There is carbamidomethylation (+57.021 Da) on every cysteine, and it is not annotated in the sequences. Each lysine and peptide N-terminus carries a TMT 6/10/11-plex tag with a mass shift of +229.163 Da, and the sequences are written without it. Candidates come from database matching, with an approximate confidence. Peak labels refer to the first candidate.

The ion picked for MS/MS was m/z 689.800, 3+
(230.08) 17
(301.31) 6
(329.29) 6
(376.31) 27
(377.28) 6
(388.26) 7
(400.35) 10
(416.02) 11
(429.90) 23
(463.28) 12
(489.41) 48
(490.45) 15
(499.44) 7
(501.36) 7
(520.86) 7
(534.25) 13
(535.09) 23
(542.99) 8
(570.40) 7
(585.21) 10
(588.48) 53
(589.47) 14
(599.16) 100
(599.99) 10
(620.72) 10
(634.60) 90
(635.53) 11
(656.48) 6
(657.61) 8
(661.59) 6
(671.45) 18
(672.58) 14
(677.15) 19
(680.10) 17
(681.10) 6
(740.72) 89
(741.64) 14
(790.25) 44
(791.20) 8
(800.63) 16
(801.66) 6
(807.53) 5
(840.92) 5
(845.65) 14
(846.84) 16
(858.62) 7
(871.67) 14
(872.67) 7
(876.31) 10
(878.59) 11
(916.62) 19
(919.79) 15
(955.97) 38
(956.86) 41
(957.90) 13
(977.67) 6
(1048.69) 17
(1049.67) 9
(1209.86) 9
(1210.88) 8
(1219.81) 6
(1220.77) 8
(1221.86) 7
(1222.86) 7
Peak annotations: {"376.31": "y1+", "489.41": "y2+", "588.48": "y3+", "800.63": "y5+", "871.67": "y6+", "1209.86": "y9+", "840.92": "y11++", "876.31": "y12++", "388.26": "b2+", "501.36": "b3+", "858.62": "b4+", "429.90": "b4++", "535.09": "b6++", "599.16": "b7++", "634.60": "b8++", "740.72": "b10++", "790.25": "b11++", "846.84": "b12++", "570.40": "y3-H2O+", "377.28": "y1+ isotope", "490.45": "y2+ isotope", "589.47": "y3+ isotope", "801.66": "y5+ isotope", "872.67": "y6+ isotope", "1210.88": "y9+ isotope"}
Top candidate: SALKPLQALVVLK
Confidence: near certain
Mods: only the fixed ones
Formula: C89[13C]12H178N19[15N]3O22
Protein match: Asparaginase (Synpcc7942_0166, Q31RX1)
Position in protein: 54-66
Taxon: Synechococcus elongatus
Precursor neutral mass: 2066.378 Da

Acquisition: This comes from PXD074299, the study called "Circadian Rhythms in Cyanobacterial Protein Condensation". Material from Synechococcus elongatus PCC 7942 = FACHB-805 was analysed. The digesting enzyme was trypsin. MS2 spectra: CID, acquired on Orbitrap Fusion Lumos. Fragment tolerance: 0.5 m/z.